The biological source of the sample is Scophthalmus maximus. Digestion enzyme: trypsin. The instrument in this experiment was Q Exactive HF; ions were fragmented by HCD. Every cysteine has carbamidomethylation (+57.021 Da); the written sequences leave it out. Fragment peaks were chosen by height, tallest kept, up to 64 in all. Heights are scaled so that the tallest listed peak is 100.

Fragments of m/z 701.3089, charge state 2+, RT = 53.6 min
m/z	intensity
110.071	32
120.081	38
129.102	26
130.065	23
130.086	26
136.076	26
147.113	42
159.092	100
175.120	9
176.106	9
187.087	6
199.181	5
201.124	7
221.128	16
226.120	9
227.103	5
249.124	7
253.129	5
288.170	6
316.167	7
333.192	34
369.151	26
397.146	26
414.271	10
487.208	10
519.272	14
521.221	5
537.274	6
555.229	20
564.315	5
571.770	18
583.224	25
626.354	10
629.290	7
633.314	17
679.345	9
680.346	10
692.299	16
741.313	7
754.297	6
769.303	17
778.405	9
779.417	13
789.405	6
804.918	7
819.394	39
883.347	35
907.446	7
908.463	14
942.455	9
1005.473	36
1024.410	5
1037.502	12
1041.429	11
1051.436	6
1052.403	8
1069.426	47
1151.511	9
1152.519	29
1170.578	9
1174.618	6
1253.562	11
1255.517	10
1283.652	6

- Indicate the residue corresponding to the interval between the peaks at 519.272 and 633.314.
  The peaks are 114.042 apart, matching asparagine (N) with residue mass 114.043.

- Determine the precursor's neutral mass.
  1400.603 Da = 2 × (m/z − 1.00728).

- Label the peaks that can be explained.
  {"y1+ +K": 147.113, "y2+ +W": 333.192, "y3+ +W": 519.272, "y4+ +N": 633.314, "y5+ +W": 819.394, "y6+ +W": 1005.473, "y7++ +H": 571.770, "b4+": 397.146, "b5+ +W": 583.224, "b6+ +W": 769.303, "b7+ +N": 883.347, "b8+ +W": 1069.426, "b9+ +W": 1255.517, "y1-H2O+": 129.102, "y1-NH3+": 130.086, "y2-NH3+": 316.167, "b8-NH3+": 1052.403, "a4+": 369.151, "a5+": 555.229, "a6+": 741.313, "a8+": 1041.429, "parent-H2O++": 692.299, "internal-WWN": 487.208, "immonium H": 110.071, "immonium W": 159.092}

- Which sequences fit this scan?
  GSDHWWNWWK
Match confidence: very high
Likely interfering peptide: FTDEEVDELFR, charge 2, m/z 700.32; its peaks: y1+ 175.120, b2+ 249.124, y4+ 564.315, y5+ 679.345, y6+ 778.405, y7+ 907.446